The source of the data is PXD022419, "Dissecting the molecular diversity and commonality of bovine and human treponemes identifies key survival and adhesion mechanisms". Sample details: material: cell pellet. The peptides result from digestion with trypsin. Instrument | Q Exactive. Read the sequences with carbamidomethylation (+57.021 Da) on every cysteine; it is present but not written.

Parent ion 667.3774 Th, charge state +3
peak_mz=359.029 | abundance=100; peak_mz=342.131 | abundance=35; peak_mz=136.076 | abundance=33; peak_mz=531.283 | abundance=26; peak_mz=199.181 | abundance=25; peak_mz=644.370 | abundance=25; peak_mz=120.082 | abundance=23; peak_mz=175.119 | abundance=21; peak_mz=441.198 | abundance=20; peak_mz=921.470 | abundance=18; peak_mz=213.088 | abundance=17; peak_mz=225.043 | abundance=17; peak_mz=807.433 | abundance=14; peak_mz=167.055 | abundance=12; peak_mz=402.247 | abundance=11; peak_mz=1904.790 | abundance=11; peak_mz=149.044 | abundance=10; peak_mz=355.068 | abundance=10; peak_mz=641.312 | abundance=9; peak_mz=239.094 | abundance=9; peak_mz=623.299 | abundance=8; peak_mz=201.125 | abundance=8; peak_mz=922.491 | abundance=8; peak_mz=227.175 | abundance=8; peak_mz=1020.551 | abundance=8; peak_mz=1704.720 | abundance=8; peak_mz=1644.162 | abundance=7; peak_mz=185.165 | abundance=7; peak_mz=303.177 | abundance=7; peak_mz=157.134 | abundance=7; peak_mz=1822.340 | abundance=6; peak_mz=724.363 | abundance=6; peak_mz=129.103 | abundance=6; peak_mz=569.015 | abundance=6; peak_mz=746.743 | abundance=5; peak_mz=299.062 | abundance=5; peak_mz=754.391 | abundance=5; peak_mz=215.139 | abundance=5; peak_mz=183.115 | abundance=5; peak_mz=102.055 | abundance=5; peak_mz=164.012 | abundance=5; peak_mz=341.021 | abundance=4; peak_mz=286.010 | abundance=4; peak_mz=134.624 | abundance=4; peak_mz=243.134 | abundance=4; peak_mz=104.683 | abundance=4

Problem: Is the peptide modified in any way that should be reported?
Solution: No modifications to list.

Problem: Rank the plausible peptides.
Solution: {"LLPDEVSLLVNYLEVQR": "almost certain, 99%"}

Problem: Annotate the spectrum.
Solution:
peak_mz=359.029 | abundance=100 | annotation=unassigned; peak_mz=342.131 | abundance=35 | annotation=int. PDE; peak_mz=136.076 | abundance=33 | annotation=Y immonium; peak_mz=531.283 | abundance=26 | annotation=y4+; peak_mz=199.181 | abundance=25 | annotation=a2+; peak_mz=644.370 | abundance=25 | annotation=y5+; peak_mz=120.082 | abundance=23 | annotation=unassigned; peak_mz=175.119 | abundance=21 | annotation=y1+; peak_mz=441.198 | abundance=20 | annotation=int. PDEV; peak_mz=921.470 | abundance=18 | annotation=y7+; peak_mz=213.088 | abundance=17 | annotation=unassigned; peak_mz=225.043 | abundance=17 | annotation=unassigned; peak_mz=807.433 | abundance=14 | annotation=y6+; peak_mz=167.055 | abundance=12 | annotation=unassigned; peak_mz=402.247 | abundance=11 | annotation=y3+; peak_mz=1904.790 | abundance=11 | annotation=unassigned; peak_mz=149.044 | abundance=10 | annotation=unassigned; peak_mz=355.068 | abundance=10 | annotation=unassigned; peak_mz=641.312 | abundance=9 | annotation=int. PDEVSL; peak_mz=239.094 | abundance=9 | annotation=unassigned; peak_mz=623.299 | abundance=8 | annotation=unassigned; peak_mz=201.125 | abundance=8 | annotation=unassigned; peak_mz=922.491 | abundance=8 | annotation=unassigned; peak_mz=227.175 | abundance=8 | annotation=b2+; peak_mz=1020.551 | abundance=8 | annotation=y8+; peak_mz=1704.720 | abundance=8 | annotation=unassigned; peak_mz=1644.162 | abundance=7 | annotation=unassigned; peak_mz=185.165 | abundance=7 | annotation=unassigned; peak_mz=303.177 | abundance=7 | annotation=y2+; peak_mz=157.134 | abundance=7 | annotation=unassigned; peak_mz=1822.340 | abundance=6 | annotation=unassigned; peak_mz=724.363 | abundance=6 | annotation=unassigned; peak_mz=129.103 | abundance=6 | annotation=unassigned; peak_mz=569.015 | abundance=6 | annotation=unassigned; peak_mz=746.743 | abundance=5 | annotation=unassigned; peak_mz=299.062 | abundance=5 | annotation=unassigned; peak_mz=754.391 | abundance=5 | annotation=b7+; peak_mz=215.139 | abundance=5 | annotation=unassigned; peak_mz=183.115 | abundance=5 | annotation=unassigned; peak_mz=102.055 | abundance=5 | annotation=E immonium; peak_mz=164.012 | abundance=5 | annotation=unassigned; peak_mz=341.021 | abundance=4 | annotation=unassigned; peak_mz=286.010 | abundance=4 | annotation=unassigned; peak_mz=134.624 | abundance=4 | annotation=unassigned; peak_mz=243.134 | abundance=4 | annotation=unassigned; peak_mz=104.683 | abundance=4 | annotation=unassigned